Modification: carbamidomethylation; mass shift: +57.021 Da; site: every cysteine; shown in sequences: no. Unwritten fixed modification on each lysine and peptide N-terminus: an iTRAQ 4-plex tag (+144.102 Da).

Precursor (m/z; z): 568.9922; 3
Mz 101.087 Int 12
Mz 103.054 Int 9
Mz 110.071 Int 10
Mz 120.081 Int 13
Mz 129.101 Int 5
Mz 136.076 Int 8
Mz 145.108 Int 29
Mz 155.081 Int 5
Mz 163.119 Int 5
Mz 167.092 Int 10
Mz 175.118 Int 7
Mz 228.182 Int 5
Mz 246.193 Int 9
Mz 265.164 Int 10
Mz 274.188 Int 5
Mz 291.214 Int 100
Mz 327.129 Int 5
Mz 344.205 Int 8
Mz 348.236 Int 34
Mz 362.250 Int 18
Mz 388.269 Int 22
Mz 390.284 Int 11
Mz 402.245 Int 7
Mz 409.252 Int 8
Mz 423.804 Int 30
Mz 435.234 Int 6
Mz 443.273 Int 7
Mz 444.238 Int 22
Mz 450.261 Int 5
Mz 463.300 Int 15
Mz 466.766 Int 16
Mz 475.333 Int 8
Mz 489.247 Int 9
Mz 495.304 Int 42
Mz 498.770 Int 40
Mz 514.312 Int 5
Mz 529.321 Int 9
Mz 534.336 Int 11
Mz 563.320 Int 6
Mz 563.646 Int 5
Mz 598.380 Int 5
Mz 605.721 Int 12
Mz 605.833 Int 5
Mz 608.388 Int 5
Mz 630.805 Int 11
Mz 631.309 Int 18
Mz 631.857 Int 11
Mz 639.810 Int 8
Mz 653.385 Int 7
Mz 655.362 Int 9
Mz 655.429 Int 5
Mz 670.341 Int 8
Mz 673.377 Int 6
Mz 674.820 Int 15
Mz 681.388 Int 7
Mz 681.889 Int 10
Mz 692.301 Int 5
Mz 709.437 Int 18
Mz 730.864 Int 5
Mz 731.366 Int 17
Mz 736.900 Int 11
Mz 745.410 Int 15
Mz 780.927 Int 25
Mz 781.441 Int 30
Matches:
- AQVARPGGDTIFGK - confident
Modified residues: only the fixed ones
Monoisotopic mass: 1703.9562 Da
Error: -0.9 ppm
Explained intensity: 44%
Cleavages seen: 9 of 13
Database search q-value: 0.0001
Protein match: Adenosine 5'-monophosphoramidase HINT1 (HINT1, P49773)
Position in protein: 8-21
Assignments: 291.21 (y1); 348.24 (y2); 495.30 (y3); 608.39 (y4); 709.44 (y5); 631.86 (y11 2+); 681.39 (y12 2+); 745.41 (y13 2+); 344.21 (b2); 443.27 (b3); 514.31 (b4); 498.77 (b9 2+); 605.83 (b11 2+); 274.19 (y1-NH3); 736.90 (y13-NH3 2+); 653.39 (b5-NH3); 563.32 (precursor-NH3 3+); 327.13 (int PGGD); 120.08 (immonium F); 145.11 (tag ion); 681.89 (y12 2+ M+1)

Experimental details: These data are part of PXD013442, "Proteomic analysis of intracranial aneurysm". Taxonomy: Homo sapiens. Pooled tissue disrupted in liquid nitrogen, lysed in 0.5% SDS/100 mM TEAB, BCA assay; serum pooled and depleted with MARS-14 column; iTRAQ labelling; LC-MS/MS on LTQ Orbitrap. Sample details: material: brain vessel tissue; groups in itraq mix: control and three intracranial aneurysm subgroups (pooled). The proteins had been digested by trypsin. Fragmentation: HCD; instrument: LTQ Orbitrap.